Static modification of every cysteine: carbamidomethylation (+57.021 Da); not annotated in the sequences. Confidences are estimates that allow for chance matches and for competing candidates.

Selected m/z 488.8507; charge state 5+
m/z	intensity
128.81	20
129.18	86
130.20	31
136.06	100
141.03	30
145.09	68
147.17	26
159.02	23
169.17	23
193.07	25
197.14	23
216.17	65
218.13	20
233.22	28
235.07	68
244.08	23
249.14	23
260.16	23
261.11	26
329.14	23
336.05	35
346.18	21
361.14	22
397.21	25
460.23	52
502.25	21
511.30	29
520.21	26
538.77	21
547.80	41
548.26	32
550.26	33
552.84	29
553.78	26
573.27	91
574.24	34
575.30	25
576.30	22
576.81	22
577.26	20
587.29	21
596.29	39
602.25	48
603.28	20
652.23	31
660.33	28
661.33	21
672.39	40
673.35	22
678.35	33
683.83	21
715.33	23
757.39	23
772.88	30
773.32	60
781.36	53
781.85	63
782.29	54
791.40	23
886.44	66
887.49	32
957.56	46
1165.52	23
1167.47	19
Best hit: SGADGYISKPVVDHQEFVNHIK
ID confidence: 0.99
Competing matches: none
PTMs: none
Monoisotopic mass: 2439.2183 Da
Bond coverage: 10 of 21
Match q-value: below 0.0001
Protein match: Response regulator receiver protein (Tery_1902, Q114B7)
Organism: Trichodesmium erythraeum
Order not shown by the fragments: S1-G2, D4-K9, P10-V11, V12-Q15, F17-V18
Peak assignments: y_1-H2O 129.18, Y immonium 136.06, b_2 145.09, y_1 147.17, b_3 216.17, y_2 260.16, y_3 397.21, y_4 511.30, b_11++ 538.77, y_11++ 683.83, y_6 757.39, y_13++ 781.85, y_7 886.44, y_7 iso1 887.49

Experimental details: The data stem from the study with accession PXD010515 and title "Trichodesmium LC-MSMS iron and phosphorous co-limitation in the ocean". This sample is of Trichodesmium erythraeum IMS101 origin. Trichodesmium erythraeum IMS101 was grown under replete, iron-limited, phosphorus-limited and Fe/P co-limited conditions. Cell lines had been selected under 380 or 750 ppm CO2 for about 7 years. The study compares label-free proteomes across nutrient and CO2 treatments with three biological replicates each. Sample conditions: strain: IMS101. The peptides come from proteins digested with trypsin. The instrument in this experiment was Orbitrap Fusion. Expect fragment mass errors of up to 0.5 m/z.